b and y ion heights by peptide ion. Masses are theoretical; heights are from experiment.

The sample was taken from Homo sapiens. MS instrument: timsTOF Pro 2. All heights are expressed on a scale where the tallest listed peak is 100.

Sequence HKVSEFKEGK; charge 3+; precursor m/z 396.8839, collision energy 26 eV
266.161 100 b2 / 333.177 47 y3 / 365.230 22 b3 / 412.711 13 y7++ / 461.272 61 y4 / 462.245 33 y8++ / 581.304 25 b5 / 608.340 68 y5 / 824.415 45 y7 / 923.483 29 y8

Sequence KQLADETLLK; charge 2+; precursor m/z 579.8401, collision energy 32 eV
370.245 94 b3 / 373.281 75 y3 / 474.329 49 y4 / 603.371 69 y5 / 685.352 100 b6 / 718.398 31 y6 / 789.435 22 y7 / 899.483 73 b8 / 902.519 20 y8 / 1030.578 88 y9

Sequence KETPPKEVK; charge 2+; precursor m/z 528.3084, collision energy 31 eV
600.372 55 y5 / 681.393 89 b6 / 697.424 100 y6 / 798.472 51 y7 / 927.515 60 y8

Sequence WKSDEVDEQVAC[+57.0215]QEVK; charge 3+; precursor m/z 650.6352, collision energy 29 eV
315.182 16 b2 / 323.645 20 b5++ / 332.160 10 y5++ / 367.679 25 y6++ / 373.179 16 b6++ / 375.224 10 y3 / 402.214 21 b3 / 417.213 20 y7++ / 430.693 15 b7++ / 481.242 28 y8++
495.214 33 b8++ / 503.282 23 y4 / 517.241 13 b4 / 559.243 29 b9++ / 608.778 17 b10++ / 646.283 27 b5 / 652.811 4 y11++ / 663.313 44 y5 / 717.332 15 y12++ / 734.350 100 y6
745.352 19 b6 / 833.419 28 y7 / 852.862 18 b14++ / 860.378 19 b7 / 961.477 22 y8 / 989.421 15 b8 / 1090.520 8 y9 / 1117.480 22 b9 / 1216.548 4 b10 / 1287.585 21 b11

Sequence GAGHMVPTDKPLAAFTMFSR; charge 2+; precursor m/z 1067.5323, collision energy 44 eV
323.146 20 b4 / 454.187 100 b5 / 540.260 20 y4 / 553.255 100 b6 / 641.308 45 y5 / 650.308 80 b7 / 866.383 47 b9 / 994.477 20 b10 / 1140.587 22 y10 / 1268.682 24 y11
1581.809 47 y14

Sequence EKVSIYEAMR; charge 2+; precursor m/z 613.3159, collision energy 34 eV
357.213 100 b3 / 377.197 16 y3 / 557.329 83 b5 / 669.302 80 y5 / 869.419 19 y7 / 968.487 98 y8

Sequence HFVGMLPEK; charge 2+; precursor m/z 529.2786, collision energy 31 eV
276.155 60 y2 / 285.135 57 b2 / 373.208 100 y3 / 441.224 39 b4 / 486.292 34 y4 / 572.265 52 b5 / 674.354 31 y6 / 685.349 51 b6 / 773.423 50 y7 / 920.491 18 y8

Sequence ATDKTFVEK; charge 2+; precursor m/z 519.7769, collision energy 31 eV
276.155 31 y2 / 375.224 47 y3 / 416.214 22 b4 / 517.262 100 b5 / 522.292 65 y4 / 623.340 82 y5 / 664.330 61 b6 / 751.435 80 y6 / 763.398 24 b7 / 866.462 58 y7
967.509 26 y8